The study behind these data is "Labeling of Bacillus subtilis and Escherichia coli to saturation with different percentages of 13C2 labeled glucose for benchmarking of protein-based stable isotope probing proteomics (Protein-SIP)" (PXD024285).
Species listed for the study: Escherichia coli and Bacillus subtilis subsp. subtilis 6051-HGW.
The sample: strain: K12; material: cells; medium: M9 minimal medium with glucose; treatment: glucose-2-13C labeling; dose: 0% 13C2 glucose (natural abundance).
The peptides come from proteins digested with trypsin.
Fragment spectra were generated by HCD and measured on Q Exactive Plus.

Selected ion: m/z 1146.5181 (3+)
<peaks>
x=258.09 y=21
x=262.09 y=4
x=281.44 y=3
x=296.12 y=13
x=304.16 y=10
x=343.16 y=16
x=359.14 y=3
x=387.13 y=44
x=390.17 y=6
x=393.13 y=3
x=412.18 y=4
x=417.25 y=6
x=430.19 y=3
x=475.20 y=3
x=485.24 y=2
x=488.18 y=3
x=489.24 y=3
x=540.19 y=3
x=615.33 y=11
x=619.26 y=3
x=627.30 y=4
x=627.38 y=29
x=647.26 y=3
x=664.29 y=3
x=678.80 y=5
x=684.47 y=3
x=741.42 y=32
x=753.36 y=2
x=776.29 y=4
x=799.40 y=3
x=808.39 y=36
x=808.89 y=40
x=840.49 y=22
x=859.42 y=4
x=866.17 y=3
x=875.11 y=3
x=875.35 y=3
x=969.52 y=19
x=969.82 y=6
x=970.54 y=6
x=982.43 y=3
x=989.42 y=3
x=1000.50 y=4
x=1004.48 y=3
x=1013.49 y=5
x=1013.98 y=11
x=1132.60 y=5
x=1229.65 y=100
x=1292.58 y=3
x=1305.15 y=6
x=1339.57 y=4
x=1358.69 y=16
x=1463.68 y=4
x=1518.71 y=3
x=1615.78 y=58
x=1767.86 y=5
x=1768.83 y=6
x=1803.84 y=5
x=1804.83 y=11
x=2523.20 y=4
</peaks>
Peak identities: internal-PC[Carbamidomethyl] (258.09); internal-NM[Oxidation] (262.09); y2 (304.16); b3 (343.16); internal-TPC[Carbamidomethyl] (359.14); internal-PC[Carbamidomethyl]E (387.13); internal-EPY (390.17); internal-NM[Oxidation]M (393.13); b4-H2O (412.18); y3 (417.25); b4 (430.19); internal-TPC[Carbamidomethyl]E (488.18); internal-NM[Oxidation]MF (540.19); y10 2+ (615.33); y5 (627.38); b6-NH3 (647.26); b6 (664.29); y6 (741.42); internal-PC[Carbamidomethyl]EPYE (776.29); y13-H2O 2+ (799.40); y13 2+ (808.39); y13 2+ isotope (808.89); y7 (840.49); b9 (982.43); y9 (1132.60); y10 (1229.65); b12-CH4SO (1292.58); b12-NH3 (1339.57); y11 (1358.69); y12 (1518.71); y13 (1615.78); y15 (1803.84)
Putative IDs:
#1 NDLSYAGNFLNM[Oxidation]MFSTPC[Carbamidomethyl]EPYEVNPILER - 0.95
Error: -2.6 ppm
Matched intensity: 78%
Bond coverage: 15 of 28
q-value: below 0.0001
Source protein: Citrate synthase (gltA, P0ABH7)
Position in protein: 190-218
Organism: Escherichia coli
Measured neutral mass: 3436.532 Da
Order taken from the database: N1-L3, Y5-A6, G7-F9, L10-F14, S15-T16, Y21-E22, P25-I26, E28-R29